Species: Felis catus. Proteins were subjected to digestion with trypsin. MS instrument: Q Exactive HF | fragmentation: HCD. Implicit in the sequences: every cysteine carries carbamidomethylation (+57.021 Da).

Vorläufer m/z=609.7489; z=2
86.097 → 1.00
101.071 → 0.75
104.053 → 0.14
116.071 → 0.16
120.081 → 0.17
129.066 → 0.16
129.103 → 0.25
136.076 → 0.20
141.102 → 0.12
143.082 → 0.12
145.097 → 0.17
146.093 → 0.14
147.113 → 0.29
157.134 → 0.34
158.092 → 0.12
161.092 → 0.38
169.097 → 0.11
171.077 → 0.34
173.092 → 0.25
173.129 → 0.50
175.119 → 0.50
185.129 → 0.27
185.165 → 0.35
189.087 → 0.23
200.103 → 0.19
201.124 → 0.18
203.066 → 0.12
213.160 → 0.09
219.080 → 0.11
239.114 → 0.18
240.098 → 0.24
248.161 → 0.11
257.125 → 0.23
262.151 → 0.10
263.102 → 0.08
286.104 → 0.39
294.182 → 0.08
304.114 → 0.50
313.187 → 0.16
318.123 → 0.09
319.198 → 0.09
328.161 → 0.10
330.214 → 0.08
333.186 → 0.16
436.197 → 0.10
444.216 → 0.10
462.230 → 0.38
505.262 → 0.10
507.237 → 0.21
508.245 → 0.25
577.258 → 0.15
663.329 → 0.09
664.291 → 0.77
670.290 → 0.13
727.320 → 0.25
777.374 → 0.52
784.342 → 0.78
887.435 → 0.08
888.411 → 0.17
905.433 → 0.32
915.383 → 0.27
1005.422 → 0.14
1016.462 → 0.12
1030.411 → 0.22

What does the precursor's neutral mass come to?
Result 1217.483 Da; calc: (m/z − 1.00728) × 2.

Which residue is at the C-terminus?
R = arginine.

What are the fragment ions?
104.053	imm M
136.076	imm Y
158.092	y1-NH3
161.092	a2
171.077	b2-H2O
175.119	y1
189.087	b2
286.104	b3-H2O
304.114	b3
318.123	y2-NH3
436.197	y3
507.237	y4
727.320	y6
784.342	y7
915.383	y8
1030.411	y9

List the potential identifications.
1. TSDMGGYATCR, probability 99%
Another precursor seems to contribute: LAQQISDEASR (2+), giving b2 185.129, y2 262.151, b3 313.187, y3 333.186, y4 462.230, y5 577.258, y6 664.291, y7 777.374, y8 905.433